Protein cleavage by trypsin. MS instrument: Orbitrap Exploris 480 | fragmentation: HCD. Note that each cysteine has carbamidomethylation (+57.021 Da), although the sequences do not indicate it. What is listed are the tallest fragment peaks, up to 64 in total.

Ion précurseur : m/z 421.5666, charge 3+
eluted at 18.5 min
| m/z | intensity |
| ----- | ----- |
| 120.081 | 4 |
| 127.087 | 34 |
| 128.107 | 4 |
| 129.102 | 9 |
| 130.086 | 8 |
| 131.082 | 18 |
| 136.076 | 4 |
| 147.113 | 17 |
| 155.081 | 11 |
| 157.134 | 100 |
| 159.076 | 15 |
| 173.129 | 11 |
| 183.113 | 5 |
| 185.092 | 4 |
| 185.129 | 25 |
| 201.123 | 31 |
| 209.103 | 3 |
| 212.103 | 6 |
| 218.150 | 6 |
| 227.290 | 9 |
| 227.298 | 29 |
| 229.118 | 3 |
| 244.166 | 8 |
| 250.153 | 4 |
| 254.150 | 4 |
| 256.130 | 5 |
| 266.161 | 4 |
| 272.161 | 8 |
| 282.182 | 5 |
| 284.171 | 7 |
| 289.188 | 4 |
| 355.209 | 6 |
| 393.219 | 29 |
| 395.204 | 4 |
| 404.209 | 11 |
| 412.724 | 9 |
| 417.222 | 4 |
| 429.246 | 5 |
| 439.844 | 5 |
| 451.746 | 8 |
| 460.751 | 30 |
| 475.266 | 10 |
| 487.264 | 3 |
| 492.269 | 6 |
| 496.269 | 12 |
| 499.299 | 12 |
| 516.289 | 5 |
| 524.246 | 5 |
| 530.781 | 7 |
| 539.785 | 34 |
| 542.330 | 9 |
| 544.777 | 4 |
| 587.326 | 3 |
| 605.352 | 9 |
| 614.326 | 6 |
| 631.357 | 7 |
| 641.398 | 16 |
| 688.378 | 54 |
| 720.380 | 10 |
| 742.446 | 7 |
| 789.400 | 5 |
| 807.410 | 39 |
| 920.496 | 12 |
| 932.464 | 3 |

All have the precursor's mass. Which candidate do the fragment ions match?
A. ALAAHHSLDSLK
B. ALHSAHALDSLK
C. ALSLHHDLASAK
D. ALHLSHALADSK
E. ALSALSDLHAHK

ALSALSDLHAHK (E).

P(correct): 99%
Marked peaks:
147.113  y1
284.171  y2
355.209  y3
492.269  y4
605.352  y5
720.380  y6
807.410  y7
404.209  y7++
920.496  y8
460.751  y8++
496.269  y9++
539.785  y10++
185.129  b2
272.161  b3
129.102  y1-H2O
130.086  y1-NH3
266.161  y2-H2O
789.400  y7-H2O
395.204  y7-H2O++
451.746  y8-H2O++
487.264  y9-H2O++
530.781  y10-H2O++
587.326  y11-H2O++
254.150  b3-H2O
157.134  a2
244.166  a3
131.082  int(SA-CO)
159.076  int(SA)
173.129  int(LS-CO)
183.113  int(LS-H2O)
201.123  int(LS)
209.103  int(HA)
229.118  int(DL)